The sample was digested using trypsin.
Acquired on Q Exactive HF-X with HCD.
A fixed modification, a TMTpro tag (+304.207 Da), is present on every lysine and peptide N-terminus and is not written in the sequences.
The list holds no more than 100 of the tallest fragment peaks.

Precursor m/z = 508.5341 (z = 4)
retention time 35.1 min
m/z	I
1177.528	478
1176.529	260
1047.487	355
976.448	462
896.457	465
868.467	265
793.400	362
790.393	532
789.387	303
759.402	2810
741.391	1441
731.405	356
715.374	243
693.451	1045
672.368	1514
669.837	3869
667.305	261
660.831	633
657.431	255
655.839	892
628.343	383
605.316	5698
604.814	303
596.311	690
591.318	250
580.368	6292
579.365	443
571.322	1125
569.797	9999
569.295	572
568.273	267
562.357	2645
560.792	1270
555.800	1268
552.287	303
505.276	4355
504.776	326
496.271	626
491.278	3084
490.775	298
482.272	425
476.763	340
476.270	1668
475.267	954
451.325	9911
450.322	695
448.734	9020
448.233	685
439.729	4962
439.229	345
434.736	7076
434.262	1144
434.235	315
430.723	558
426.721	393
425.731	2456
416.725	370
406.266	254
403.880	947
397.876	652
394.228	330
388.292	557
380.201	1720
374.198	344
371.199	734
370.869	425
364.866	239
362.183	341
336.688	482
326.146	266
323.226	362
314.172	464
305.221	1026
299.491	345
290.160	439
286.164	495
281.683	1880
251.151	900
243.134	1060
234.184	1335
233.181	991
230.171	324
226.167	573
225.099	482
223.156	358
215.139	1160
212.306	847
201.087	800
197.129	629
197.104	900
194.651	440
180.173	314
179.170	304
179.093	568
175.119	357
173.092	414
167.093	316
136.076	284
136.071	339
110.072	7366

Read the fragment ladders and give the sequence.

A neutral mass of 2030.107 Da follows from the precursor at m/z 508.5341 with charge 4+.

Start at 19.018 (water plus a proton) and follow the y series from the C-terminus:
y1 451.325: +432.307 = K(+304.21)
y2 580.368: +129.043 = E
y3 693.451: +113.083 = L/I
The gap from the last y ion to the whole peptide (MH+) is 1337.66, which corresponds to an unread stretch

b series from the N-terminal end, starting value H+ (1.007):
b1 434.262: +433.255 = E with the terminal +304.21
b2 571.322: +137.060 = H
b3 672.368: +101.046 = T
b4 759.402: +87.034 = S
b5 896.457: +137.055 = H

Across the two ladders, b 896.457 to the complement of y 693.451: 442.21 = an unread stretch

Sequence with mass gaps: EHTSH[442.21]LEK. Read L as L or I.

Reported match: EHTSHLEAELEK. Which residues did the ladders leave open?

- LEAE: calculated 442.206, observed 442.21
Peptide mass: 2030.093 Da (calculated).

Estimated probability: 0.99
Peak assignments: 569.80 = b7(2+), 451.33 = y1, 448.73 = b5(2+), 110.07 = immonium H, 580.37 = y2, 605.32 = b8(2+), 439.73 = b5-H2O(2+), 505.28 = b6(2+), 669.84 = b9(2+), 759.40 = b4, 562.36 = y2-H2O, 281.68 = y2-H2O(2+), 380.20 = b4(2+), 672.37 = b3, 741.39 = b4-H2O, 560.79 = b7-H2O(2+), 215.14 = int(LE-CO), 434.26 = b1, 571.32 = b2, 243.13 = int(LE), 693.45 = y3, 403.88 = b8(3+), 197.10 = int(SH-CO), 251.15 = int(HL), 201.09 = int(EA), 371.20 = b4-H2O(2+), 596.31 = b8-H2O(2+), 660.83 = b9-H2O(2+), 496.27 = b6-H2O(2+), 226.17 = y1(2+), 286.16 = b2(2+), 225.10 = int(SH), 336.69 = b3(2+), 896.46 = b5, 314.17 = int(LEA), 173.09 = int(EA-CO), 628.34 = y8-NH3(2+), 223.16 = int(HL-CO), 731.41 = a4, 299.49 = b5(3+), 326.15 = int(HTS), 868.47 = a5, 406.27 = a1